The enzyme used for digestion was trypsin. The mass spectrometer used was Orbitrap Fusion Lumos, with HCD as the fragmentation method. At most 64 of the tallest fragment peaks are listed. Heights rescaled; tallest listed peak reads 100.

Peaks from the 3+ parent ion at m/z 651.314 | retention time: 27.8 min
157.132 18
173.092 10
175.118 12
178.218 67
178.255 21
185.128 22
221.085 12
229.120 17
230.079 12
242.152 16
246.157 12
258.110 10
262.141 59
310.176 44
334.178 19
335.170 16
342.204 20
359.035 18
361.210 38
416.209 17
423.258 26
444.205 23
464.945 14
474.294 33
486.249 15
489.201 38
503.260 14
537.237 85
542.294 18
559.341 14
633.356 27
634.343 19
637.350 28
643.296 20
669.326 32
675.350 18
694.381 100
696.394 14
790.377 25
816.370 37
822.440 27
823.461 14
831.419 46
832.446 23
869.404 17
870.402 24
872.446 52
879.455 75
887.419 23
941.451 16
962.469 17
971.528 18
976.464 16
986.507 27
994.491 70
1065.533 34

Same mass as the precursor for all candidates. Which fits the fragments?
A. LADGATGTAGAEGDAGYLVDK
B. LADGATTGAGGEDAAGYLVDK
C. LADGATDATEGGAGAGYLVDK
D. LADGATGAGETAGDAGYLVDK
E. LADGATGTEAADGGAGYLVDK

E
How many b and y ions does each candidate match? 6 for A, 6 for B, 8 for C, 6 for D and 12 for E.

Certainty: 0.99
Assignments: 262.141 [y2]; 361.210 [y3]; 474.294 [y4]; 637.350 [y5]; 694.381 [y6]; 822.440 [y8]; 879.455 [y9]; 994.491 [y10]; 1065.533 [y11]; 185.128 [b2]; 816.370 [b9]; 887.419 [b10]; 310.176 [y5-H2O++]; 976.464 [y10-H2O]; 669.326 [b8-H2O]; 869.404 [b10-H2O]; 157.132 [a2]; 173.092 [AT internal]; 230.079 [DGG internal]; 258.110 [AAD internal]; 334.178 [GYL internal]